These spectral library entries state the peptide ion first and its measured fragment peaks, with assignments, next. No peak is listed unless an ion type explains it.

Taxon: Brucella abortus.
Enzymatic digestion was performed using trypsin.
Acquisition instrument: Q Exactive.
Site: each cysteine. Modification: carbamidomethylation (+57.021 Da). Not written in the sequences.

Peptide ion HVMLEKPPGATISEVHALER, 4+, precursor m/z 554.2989
209.139 ... 100.0 a2
738.901 ... 97.3 y14^2
625.344 ... 94.1 y5
237.135 ... 93.6 b2
488.285 ... 93.2 y4
492.932 ... 71.7 y14^3
690.370 ... 67.5 y13^2
313.175 ... 62.2 y5^2
940.487 ... 46.8 y8
350.164 ... 41.4 b3-18
175.119 ... 27.0 y1
481.262 ... 21.3 b4
231.115 ... 20.4 int VM
724.409 ... 19.1 y6
610.301 ... 18.9 b5
418.229 ... 18.9 b7^2
1154.604 ... 18.6 y10
853.444 ... 17.5 y7
226.118 ... 13.4 int PGA
215.139 ... 13.2 int TI
197.129 ... 12.6 int TI-18
Match confidence: near certain

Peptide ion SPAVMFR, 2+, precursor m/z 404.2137
623.335 ... 100.0 y5
552.298 ... 60.4 y4
453.229 ... 40.0 y3
175.119 ... 29.9 y1
360.698 ... 25.1 y6^2
305.162 ... 12.7 y2-17
720.384 ... 8.8 y6
322.187 ... 6.7 y2
436.200 ... 6.6 y3-17
120.082 ... 6.5 F immonium
238.119 ... 5.9 b3-18
158.092 ... 5.0 y1-17
Match confidence: near certain

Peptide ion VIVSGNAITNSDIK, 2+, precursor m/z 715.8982
185.164 ... 100.0 a2
1119.565 ... 71.6 y11
1218.631 ... 53.3 y12
677.348 ... 44.7 y6
1032.534 ... 27.8 y10
790.434 ... 25.1 y7
187.108 ... 19.5 int VS
861.470 ... 19.4 y8
975.515 ... 13.4 y9
312.229 ... 9.5 b3
576.298 ... 9.1 y5
147.113 ... 7.8 y1
260.198 ... 7.8 y2
1201.605 ... 7.1 y12-17
1102.531 ... 7.0 y11-17
462.256 ... 6.9 y4
330.141 ... 6.8 int SGNA
259.104 ... 2.8 int SGN
660.324 ... 2.8 y6-17
159.113 ... 2.5 int VS-28
130.087 ... 2.2 y1-17
1015.505 ... 2.2 y10-17
418.160 ... 2.2 int TNSD
169.099 ... 2.1 int VS-18
Match confidence: near certain

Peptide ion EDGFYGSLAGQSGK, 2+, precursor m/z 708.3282
120.082 ... 100.0 F immonium
804.423 ... 65.2 y9
967.485 ... 48.0 y10
547.285 ... 25.2 y6
476.248 ... 23.4 y5
227.067 ... 19.7 b2-18
291.166 ... 17.3 y3
136.076 ... 16.1 Y immonium
302.097 ... 14.9 b3
129.103 ... 14.2 y1-18
660.376 ... 13.4 y7
747.397 ... 11.2 y8
147.113 ... 10.6 y1
431.158 ... 8.2 b4-18
284.089 ... 7.6 b3-18
1171.582 ... 4.7 y12
245.078 ... 4.5 b2
204.135 ... 4.4 y2
950.473 ... 3.3 y10-17
217.083 ... 3.2 a2
320.123 ... 3.0 int DGF
529.275 ... 2.7 y6-18
786.413 ... 2.7 y9-18
Match confidence: near certain

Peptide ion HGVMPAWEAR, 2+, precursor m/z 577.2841
1016.501 ... 100.0 y9
195.088 ... 69.8 b2
729.370 ... 68.8 y6
860.412 ... 48.9 y7
294.157 ... 45.6 b3
959.479 ... 38.3 y8
276.147 ... 31.1 b3-18
175.120 ... 18.3 y1
425.198 ... 15.8 b4
167.093 ... 12.2 a2
568.278 ... 10.0 prec-18^2
712.345 ... 6.4 y6-17
159.092 ... 6.4 W immonium
484.223 ... 3.8 int PAWE
266.162 ... 3.8 a3
908.416 ... 2.8 b8
979.451 ... 2.8 b9
843.383 ... 2.7 y7-17
375.199 ... 2.0 y3
158.092 ... 1.9 y1-17
Match confidence: near certain